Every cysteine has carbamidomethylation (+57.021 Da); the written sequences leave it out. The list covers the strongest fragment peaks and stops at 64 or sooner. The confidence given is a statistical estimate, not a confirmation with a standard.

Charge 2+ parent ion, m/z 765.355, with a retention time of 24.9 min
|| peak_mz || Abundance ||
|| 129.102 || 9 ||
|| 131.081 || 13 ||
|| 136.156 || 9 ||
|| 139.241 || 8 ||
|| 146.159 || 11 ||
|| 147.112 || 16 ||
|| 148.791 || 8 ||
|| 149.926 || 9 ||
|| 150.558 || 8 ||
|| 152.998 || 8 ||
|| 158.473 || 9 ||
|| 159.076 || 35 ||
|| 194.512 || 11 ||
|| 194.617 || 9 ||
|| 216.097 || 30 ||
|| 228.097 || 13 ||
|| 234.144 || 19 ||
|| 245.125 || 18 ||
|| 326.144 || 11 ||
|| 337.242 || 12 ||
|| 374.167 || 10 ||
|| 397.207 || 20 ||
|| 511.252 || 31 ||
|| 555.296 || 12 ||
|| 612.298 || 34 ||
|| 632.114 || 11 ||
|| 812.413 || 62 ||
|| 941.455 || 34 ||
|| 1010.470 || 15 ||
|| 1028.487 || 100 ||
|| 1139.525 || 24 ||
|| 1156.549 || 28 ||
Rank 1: TGSQQSESLTNYSK
Certainty: firm, 99%
Modified residues: none
Formula: C62H100N18O27
Calculated monoisotopic mass: 1528.7005 Da
Share of listed intensity explained: 76%
Cleavages seen: 10 of 13
Species: Flavobacterium johnsoniae
Neutral mass: 1528.695 Da
Cleavage: one end was not made by the enzyme
Ion assignments: y1 = 147.112, y2 = 234.144, y3 = 397.207, y4 = 511.252, y5 = 612.298, y7 = 812.413, y8 = 941.455, y9 = 1028.487, y10 = 1156.549, b2 = 159.076, b4 = 374.167, y1-H2O = 129.102, y9-H2O = 1010.470, y10-NH3 = 1139.525, b3-H2O = 228.097, a2 = 131.081, internal SQ = 216.097

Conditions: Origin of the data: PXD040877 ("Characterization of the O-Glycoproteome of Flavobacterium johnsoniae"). The sample material stems from Flavobacterium johnsoniae UW101. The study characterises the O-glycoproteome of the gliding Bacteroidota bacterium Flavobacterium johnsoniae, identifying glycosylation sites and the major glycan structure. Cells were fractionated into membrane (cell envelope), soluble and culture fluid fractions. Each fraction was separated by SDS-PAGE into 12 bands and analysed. Recorded for this sample: strain: UW101; extract: SDS-PAGE gel bands, trypsin digest. The enzyme used for digestion was trypsin. The experiment used Orbitrap Fusion Lumos as its mass spectrometer.